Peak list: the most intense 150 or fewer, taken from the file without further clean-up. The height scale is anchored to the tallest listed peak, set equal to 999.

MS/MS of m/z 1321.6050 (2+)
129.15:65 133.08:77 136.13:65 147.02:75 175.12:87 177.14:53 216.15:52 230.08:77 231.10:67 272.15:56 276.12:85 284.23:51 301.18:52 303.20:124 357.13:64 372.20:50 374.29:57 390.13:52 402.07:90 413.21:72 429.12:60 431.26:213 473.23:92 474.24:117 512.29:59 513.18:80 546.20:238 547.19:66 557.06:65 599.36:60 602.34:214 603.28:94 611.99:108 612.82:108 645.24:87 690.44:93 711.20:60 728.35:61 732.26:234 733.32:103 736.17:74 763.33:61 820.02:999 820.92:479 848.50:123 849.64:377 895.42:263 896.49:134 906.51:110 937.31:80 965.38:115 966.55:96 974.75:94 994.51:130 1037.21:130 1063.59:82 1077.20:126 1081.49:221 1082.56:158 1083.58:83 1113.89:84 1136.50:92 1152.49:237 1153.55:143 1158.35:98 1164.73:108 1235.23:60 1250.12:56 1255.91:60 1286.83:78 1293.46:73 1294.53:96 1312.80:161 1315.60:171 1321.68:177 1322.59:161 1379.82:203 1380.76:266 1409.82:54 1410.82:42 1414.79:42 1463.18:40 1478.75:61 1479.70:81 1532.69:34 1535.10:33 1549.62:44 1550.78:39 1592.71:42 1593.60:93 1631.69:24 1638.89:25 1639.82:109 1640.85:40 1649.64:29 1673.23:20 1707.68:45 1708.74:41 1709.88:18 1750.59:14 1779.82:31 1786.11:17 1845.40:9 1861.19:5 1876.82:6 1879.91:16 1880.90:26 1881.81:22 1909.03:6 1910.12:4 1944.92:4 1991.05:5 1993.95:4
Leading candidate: QFNTGSQTADNYYASVYSVDQGVK (98%)
Modified residues: none; Molecular formula: C115H168N30O42; Error: +0.8 ppm; Intensity explained: 35%; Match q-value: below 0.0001; Residues whose order the peaks leave open: Q1-F2, T4-Q7, T8-A9, G22-V23
Matched peaks: 129.15 = y1-18 | 136.13 = immonium Y | 147.02 = y1 | 276.12 = b2 | 303.20 = y3 | 372.20 = b3-18 | 390.13 = b3 | 413.21 = y4-18 | 431.26 = y4 | 473.23 = b4-18 | 474.24 = b4-17 | 546.20 = y5 | 547.19 = y5 13C | 645.24 = y6 | 732.26 = y7 | 733.32 = y7 13C | 763.33 = b7 | 895.42 = y8 | 896.49 = y8 13C | 994.51 = y9 | 1063.59 = y10-18 | 1081.49 = y10 | 1082.56 = y10 13C | 1136.50 = a11 | 1152.49 = y11 | 1153.55 = y11 13C | 1312.80 = parent-18(2+) | 1315.60 = y12 | 1478.75 = y13 | 1592.71 = y14 | 1631.69 = b15-17 | 1707.68 = y15 | 1708.74 = y15 13C

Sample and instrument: Enzyme used for proteolysis: trypsin. Data were collected with HCD fragmentation on Orbitrap Fusion. Fragment m/z values are accurate only to about 0.5.